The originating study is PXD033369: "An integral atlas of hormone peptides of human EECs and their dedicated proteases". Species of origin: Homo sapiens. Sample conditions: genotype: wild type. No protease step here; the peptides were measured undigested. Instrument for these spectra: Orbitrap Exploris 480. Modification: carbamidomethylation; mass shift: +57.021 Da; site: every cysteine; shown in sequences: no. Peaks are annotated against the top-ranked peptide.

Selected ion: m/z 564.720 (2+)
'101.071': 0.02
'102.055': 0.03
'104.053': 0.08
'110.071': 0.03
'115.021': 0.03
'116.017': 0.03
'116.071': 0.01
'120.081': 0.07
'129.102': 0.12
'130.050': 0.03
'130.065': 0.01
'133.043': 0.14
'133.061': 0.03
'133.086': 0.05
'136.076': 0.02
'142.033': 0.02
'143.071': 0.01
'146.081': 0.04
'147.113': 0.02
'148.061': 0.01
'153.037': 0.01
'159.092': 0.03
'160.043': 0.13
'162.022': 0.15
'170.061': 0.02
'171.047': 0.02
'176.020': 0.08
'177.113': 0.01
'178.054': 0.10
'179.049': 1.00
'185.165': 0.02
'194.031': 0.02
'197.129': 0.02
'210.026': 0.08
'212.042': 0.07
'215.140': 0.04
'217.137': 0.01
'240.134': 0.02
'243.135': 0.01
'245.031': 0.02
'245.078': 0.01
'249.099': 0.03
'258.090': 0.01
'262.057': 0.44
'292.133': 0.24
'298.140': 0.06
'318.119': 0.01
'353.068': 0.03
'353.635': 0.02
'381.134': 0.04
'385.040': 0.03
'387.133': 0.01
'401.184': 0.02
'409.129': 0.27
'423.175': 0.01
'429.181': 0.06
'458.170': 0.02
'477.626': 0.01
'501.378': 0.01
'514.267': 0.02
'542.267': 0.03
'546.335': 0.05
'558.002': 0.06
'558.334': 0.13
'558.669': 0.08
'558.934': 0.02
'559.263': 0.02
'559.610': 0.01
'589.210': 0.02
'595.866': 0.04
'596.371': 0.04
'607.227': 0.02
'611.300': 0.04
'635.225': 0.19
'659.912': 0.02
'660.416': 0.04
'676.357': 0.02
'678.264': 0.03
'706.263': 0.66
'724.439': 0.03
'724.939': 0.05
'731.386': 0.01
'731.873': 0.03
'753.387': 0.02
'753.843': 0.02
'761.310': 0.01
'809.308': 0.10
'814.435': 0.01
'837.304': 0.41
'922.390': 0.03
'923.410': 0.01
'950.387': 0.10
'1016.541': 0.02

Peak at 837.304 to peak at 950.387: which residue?
The residue mass of leucine or isoleucine (L/I) is 113.084, which matches the gap of 113.083.

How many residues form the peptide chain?
Residue count: 9.

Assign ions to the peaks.
y1 = 179.049 | y2 = 292.133 | y3 = 423.175 | b2 = 249.099 | b3 = 409.129 | b5 = 635.225 | b5^2 = 318.119 | b6 = 706.263 | b6^2 = 353.635 | b7 = 837.304 | b8 = 950.387 | a3 = 381.134 | a5 = 607.227 | a6 = 678.264 | a7 = 809.308 | a8 = 922.390 | internal CP = 258.090 | internal PEA = 298.140 | internal CPE = 387.133 | internal PEAM = 429.181 | internal CPEA = 458.170 | internal PEAMI = 542.267 | immonium Q = 101.071 | immonium E = 102.055 | immonium M = 104.053 | immonium H = 110.071 | immonium C(cam) = 133.043

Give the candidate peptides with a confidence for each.
(pyro)-QHCPEAMIC, probability 0.99

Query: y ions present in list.
y1, y2 and y3.

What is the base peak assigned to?
The ion y1 accounts for m/z 179.049: the last residue (C), charge 1+.

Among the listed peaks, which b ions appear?
b2, b3, b5, b6, b7 and b8.

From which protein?
Malate dehydrogenase, mitochondrial (MDH2, P40926), residues 130 to 138.